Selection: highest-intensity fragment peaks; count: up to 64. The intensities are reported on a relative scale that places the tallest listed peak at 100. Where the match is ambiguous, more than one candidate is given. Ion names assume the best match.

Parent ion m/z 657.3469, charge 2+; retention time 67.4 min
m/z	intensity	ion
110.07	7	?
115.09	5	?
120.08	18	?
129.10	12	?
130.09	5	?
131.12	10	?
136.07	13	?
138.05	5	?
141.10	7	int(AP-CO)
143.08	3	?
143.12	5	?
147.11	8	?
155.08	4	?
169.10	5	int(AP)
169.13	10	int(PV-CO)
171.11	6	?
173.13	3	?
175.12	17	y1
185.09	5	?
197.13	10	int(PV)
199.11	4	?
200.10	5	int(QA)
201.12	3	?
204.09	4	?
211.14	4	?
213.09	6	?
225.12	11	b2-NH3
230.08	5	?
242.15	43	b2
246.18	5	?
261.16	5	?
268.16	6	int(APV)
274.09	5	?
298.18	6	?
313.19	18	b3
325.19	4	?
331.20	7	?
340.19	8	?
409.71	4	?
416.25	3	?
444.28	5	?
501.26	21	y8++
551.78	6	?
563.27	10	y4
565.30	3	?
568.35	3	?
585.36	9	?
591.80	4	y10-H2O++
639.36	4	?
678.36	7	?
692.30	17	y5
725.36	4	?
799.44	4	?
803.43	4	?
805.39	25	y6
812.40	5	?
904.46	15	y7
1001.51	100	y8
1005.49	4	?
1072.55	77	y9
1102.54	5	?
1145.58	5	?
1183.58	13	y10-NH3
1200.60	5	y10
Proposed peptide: IQAPVIEC(cam)LDR (prob. 99%)
Mods: carbamidomethylation on C8 | Chemical formula: C56H96N16O18S | Precursor mass error: -1.3 ppm | Intensity explained: 62% | Bond coverage: 8 of 10 | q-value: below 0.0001 | Source protein: Dynamin-related protein DRPB (DRPB, A0A125YT62) | Protein positions: 464-474 | Species: Toxoplasma gondii

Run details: Taxon: Toxoplasma gondii ME49. Recorded for this sample: strain: ME49; extract: in-gel tryptic digest. Enzymatic digestion was performed using trypsin. Analysis was carried out on Orbitrap Eclipse.